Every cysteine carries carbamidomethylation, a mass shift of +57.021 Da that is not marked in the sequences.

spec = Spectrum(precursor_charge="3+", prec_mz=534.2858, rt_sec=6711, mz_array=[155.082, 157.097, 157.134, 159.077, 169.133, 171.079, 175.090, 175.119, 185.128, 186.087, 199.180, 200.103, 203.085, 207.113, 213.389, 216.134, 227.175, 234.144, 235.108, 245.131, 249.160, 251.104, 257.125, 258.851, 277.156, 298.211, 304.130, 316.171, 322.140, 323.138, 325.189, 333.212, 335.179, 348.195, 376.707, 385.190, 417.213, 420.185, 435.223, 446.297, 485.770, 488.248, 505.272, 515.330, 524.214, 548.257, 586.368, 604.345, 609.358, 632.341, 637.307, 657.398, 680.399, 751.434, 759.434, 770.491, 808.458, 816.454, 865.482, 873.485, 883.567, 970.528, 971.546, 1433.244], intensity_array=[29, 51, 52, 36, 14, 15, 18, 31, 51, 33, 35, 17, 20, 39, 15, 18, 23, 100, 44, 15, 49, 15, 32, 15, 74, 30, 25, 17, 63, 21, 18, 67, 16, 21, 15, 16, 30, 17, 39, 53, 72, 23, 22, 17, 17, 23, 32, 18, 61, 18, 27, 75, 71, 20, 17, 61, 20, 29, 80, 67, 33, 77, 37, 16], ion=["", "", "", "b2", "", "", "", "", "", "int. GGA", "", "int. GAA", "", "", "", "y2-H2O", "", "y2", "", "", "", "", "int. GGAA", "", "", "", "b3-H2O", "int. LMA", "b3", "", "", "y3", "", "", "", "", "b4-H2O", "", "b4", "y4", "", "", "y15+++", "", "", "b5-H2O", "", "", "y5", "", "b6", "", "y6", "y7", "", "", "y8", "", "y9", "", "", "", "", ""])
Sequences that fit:
- SAYLMAVGGAAYLVSK, probability 0.99
Molecular formula: C73H117N17O21S
Calculated monoisotopic mass: 1599.8331 Da
Error: +1.6 ppm
Bond coverage: 13 of 15
Species: Cupriavidus metallidurans
Observed mass: 1599.836 Da
Residues the ladder does not order: M5-A6, S15-K16

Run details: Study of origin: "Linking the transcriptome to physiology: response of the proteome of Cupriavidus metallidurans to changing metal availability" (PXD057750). This sample is of Cupriavidus metallidurans CH34 origin. Ultrasonication, ultracentrifugation into soluble and membrane fractions, SP3 digestion with trypsin/Lys-C, C18 cleanup; 180 min nanoLC gradient, Orbitrap Exploris 480 with FAIMS, label-free. Experimental condition: medium: Tris-buffered mineral salt medium with sodium gluconate. The protease here was trypsin. Instrument: Orbitrap Exploris 480, HCD.